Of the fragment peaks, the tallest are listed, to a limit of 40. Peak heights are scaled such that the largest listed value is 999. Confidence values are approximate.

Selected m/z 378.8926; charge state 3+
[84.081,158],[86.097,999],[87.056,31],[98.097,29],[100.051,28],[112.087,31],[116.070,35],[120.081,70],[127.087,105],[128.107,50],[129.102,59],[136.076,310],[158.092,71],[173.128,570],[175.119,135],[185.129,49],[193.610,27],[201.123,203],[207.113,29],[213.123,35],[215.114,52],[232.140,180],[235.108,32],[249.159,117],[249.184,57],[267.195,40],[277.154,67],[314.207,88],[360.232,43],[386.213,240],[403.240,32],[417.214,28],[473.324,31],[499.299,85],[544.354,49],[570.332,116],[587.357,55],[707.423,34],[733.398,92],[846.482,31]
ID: NSIIYALKGR, 50%; else NSILYALKGR, 50%
Measured neutral mass: 1133.656 Da
What each peak is under the best match:
  84.081 imm. K-NH3
  86.097 imm. L/I
  87.056 a1
  112.087 imm. R-NH3
  136.076 imm. Y
  158.092 y1-NH3
  173.128 internal SI-CO
  175.119 y1
  185.129 internal AL
  201.123 internal SI
  207.113 internal YA-CO
  215.114 y2-NH3
  232.140 y2
  235.108 internal YA
  249.159 internal IY-CO
  277.154 internal IY
  314.207 internal SII
  360.232 y3
  473.324 y4
  544.354 y5
  707.423 y6

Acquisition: Digested with trypsin. The peptide ions were fragmented by HCD.